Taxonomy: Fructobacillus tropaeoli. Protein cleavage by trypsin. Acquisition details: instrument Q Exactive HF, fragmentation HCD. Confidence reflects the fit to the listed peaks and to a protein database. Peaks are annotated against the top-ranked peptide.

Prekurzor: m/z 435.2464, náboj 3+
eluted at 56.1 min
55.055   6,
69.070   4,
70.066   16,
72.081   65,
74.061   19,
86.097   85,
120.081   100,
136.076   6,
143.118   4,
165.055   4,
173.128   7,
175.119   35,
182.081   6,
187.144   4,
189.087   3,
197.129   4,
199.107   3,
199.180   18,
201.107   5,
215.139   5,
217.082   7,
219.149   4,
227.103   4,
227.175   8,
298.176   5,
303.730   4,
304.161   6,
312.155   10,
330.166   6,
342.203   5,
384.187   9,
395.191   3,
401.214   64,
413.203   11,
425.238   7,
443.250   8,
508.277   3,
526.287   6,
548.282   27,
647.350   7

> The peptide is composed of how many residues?
11 residues in total.

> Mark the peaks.
120.081 immonium F | 86.097 immonium L/I | 72.081 immonium V | 401.214 y3 | 175.119 y1 | 548.282 y4 | 74.061 immonium T | 199.180 a2 | 70.066 immonium P | 312.155 internal-IDT-H2O | 384.187 y3-NH3 | 443.250 b4 | 227.175 b2 | 217.082 internal-DT | 647.350 y5 | 425.238 b4-H2O | 304.161 y2 | 330.166 internal-IDT | 342.203 b3 | 215.139 internal-TL | 187.144 internal-TL-CO | 227.103 internal-PE | 197.129 internal-TL-H2O | 199.107 internal-PE-CO | 189.087 internal-DT-CO

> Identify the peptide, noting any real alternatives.
IIDTLTVFPER (99%)

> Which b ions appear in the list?
b2, b3 and b4.

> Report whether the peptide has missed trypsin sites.
No site was missed.